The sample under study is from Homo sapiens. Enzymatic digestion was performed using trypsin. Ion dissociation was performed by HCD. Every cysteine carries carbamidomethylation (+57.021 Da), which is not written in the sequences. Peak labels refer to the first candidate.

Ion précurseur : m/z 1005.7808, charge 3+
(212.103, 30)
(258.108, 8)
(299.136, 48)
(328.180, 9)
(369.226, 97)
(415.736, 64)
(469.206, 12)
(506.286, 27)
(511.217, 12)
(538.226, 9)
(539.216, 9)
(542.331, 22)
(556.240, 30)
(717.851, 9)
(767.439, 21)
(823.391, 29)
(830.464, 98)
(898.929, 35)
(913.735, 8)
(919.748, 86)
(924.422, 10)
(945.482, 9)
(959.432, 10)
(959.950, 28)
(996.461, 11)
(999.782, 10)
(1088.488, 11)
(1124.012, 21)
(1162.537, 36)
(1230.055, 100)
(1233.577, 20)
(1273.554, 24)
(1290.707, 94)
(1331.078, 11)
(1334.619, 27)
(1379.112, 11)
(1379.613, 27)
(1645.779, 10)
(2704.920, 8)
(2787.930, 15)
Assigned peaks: 212.103: int(PN), 258.108: b(3), 299.136: int(PNS), 369.226: y(3), 415.736: y(8) 2+, 469.206: b(5), 506.286: y(4), 511.217: int(PNSPD), 538.226: b(6)-H2O, 539.216: b(6)-NH3, 556.240: b(6), 823.391: y(16) 2+, 830.464: y(8), 919.748: y(27) 3+, 945.482: y(9), 959.432: y(19) 2+, 999.782: p-NH3 3+, 1088.488: y(21) 2+, 1124.012: y(22) 2+, 1162.537: y(11), 1230.055: y(24) 2+, 1233.577: y(12), 1273.554: y(25) 2+, 1334.619: y(13), 1379.112: y(27) 2+, 1379.613: y(27) 2+ isotope, 1645.779: y(16)
Sequence: AGEPNSPDAEEANSPDVTAGCDPAGVHPPR selected as M+1
Assignment confidence: 90%
Competing matches: none found
Modifications: only the fixed ones
Formula: C123H188N38O49S
Calculated monoisotopic mass: 3013.3108 Da
Share of listed intensity explained: 76%
Bond coverage: 14 of 29
Species: Homo sapiens
Neutral mass: 3014.321 Da (M+1 peak)